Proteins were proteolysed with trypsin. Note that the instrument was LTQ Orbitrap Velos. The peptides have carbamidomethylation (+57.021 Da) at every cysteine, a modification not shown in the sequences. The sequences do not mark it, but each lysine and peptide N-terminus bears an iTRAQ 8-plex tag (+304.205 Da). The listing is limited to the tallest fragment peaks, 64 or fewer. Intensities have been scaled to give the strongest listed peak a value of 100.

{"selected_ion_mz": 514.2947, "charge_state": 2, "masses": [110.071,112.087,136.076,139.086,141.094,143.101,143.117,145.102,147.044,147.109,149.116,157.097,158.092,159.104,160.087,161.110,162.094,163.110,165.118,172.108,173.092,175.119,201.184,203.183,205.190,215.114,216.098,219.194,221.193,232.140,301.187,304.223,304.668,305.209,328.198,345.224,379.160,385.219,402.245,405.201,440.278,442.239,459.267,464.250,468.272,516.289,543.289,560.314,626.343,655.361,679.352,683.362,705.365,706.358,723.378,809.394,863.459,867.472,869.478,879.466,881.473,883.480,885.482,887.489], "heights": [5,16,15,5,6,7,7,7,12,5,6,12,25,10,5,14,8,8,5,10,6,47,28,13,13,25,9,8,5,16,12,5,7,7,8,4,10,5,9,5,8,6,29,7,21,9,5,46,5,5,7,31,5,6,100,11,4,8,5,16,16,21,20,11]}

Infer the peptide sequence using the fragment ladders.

The precursor's neutral mass is 1026.575 Da, given m/z 514.2947 and charge 2+.

Take water plus a proton (19.018) as the start and read the y series from the C-terminus:
y1 175.119: +156.101 = R
y2 232.140: +57.021 = G
y3 345.224: +113.084 = L/I
y4 402.245: +57.021 = G
y5 459.267: +57.022 = G
y6 560.314: +101.047 = T
Taking the last y ion from MH+ leaves 467.27 = Y with the terminal +304.21

Reading the b ions from the N-terminus, with a proton (1.007) as the start:
b1 468.272: +467.265 = Y with the terminal +304.21
b3 626.343: +158.071 = a gap that could be A + S, or G + T
b4 683.362: +57.019 = G
Last b -> MH+ - H2O (whole peptide): 326.21 = residues not identified by this step

Peptide matched to the spectrum: YTGGIGR, computed mass 1026.576 Da. Note that the steps do not separate L from I.

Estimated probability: 99%
Annotated peaks:
* 112.087 = imm(R-NH3)
* 136.076 = imm(Y)
* 158.092 = y1-NH3
* 175.119 = y1
* 215.114 = y2-NH3
* 216.098 = internal TGG
* 232.140 = y2
* 328.198 = y3-NH3
* 345.224 = y3
* 385.219 = y4-NH3
* 402.245 = y4
* 440.278 = a1
* 442.239 = y5-NH3
* 459.267 = y5
* 468.272 = b1
* 543.289 = y6-NH3
* 560.314 = y6
* 626.343 = b3
* 683.362 = b4